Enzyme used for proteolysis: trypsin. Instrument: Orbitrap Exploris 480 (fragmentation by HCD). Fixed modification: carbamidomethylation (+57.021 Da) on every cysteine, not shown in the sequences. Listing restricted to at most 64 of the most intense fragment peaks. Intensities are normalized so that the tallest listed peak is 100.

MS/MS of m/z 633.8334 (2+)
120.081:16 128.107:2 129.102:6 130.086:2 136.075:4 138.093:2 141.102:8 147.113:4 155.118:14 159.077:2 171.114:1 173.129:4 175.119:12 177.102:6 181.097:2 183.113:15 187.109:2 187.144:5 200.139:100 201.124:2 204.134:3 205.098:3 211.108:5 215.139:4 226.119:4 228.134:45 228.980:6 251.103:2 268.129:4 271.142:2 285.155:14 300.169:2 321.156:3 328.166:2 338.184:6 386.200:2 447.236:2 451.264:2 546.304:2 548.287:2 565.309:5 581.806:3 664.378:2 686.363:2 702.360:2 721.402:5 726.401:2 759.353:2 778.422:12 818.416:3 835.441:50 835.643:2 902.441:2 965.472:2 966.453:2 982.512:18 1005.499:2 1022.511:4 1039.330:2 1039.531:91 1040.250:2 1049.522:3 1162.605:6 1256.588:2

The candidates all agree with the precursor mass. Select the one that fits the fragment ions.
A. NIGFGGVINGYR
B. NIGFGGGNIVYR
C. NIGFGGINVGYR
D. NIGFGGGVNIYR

Option D: NIGFGGGVNIYR.

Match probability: 99%
Marked peaks: 200.14: a(2); 1039.53: y(10); 835.44: y(8); 228.13: b(2); 982.51: y(9); 120.08: imm(F); 285.16: b(3); 778.42: y(7); 175.12: y(1); 177.10: internal-GF-CO; 338.18: y(2); 565.31: y(4); 721.40: y(6); 211.11: b(2)-NH3; 136.08: imm(Y); 268.13: b(3)-NH3; 1022.51: y(10)-NH3; 205.10: internal-GF; 321.16: y(2)-NH3; 818.42: y(8)-NH3; 451.26: y(3); 664.38: y(5); 271.14: internal-GVN; 548.29: y(4)-NH3; 702.36: b(8); 171.11: internal-IG